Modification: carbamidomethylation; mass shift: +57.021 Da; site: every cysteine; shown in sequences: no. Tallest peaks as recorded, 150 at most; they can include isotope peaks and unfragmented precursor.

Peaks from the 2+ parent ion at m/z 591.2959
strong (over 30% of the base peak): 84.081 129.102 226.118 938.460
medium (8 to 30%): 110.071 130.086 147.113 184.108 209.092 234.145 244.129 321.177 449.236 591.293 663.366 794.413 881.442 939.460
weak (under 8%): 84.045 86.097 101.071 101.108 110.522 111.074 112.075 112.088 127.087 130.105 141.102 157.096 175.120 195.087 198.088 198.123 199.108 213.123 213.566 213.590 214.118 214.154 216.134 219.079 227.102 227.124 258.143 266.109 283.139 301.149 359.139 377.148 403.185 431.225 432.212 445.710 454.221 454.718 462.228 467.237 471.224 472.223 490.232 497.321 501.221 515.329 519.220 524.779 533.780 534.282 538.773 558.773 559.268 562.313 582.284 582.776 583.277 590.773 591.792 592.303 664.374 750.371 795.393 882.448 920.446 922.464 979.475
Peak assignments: 84.045: imm(Q-NH3), 84.081: imm(K-NH3), 86.097: imm(L/I), 101.071: imm(Q), 101.108: imm(K), 129.102: y1-H2O, 130.086: y1-NH3, 130.105: y1-H2O 13C, 147.113: y1, 216.134: a2, 219.079: int SM, 226.118: b2-H2O, 227.102: b2-NH3, 227.124: b2-H2O 13C, 234.145: y2, 244.129: b2, 283.139: b3-H2O, 301.149: b3, 321.177: y3, 377.148: int GSMT, 431.225: y4-H2O, 432.212: y4-NH3, 449.236: y4, 519.220: b5, 524.779: y10-H2O++, 533.780: y10++, 534.282: y10++ 13C, 562.313: y5, 582.284: prec-H2O++, 582.776: prec-NH3++, 583.277: prec-NH3++ 13C, 591.293: prec++, 591.792: prec++ 13C, 663.366: y6, 664.374: y6 13C, 794.413: y7, 881.442: y8, 882.448: y8 13C, 920.446: y9-H2O, 938.460: y9, 939.460: y9 13C
Match: DKGSMTLQSSK
Posterior probability: 0.99
Modified residues: none; Chemical formula: C47H84N14O19S; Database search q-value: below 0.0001; Protein: Profilin (DPMN_048050, A0A9D4I3M4)

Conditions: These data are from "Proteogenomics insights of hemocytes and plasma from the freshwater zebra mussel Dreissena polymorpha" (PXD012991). The sample was prepared from Dreissena polymorpha. The peptides result from digestion with trypsin. The spectra were recorded on Q Exactive.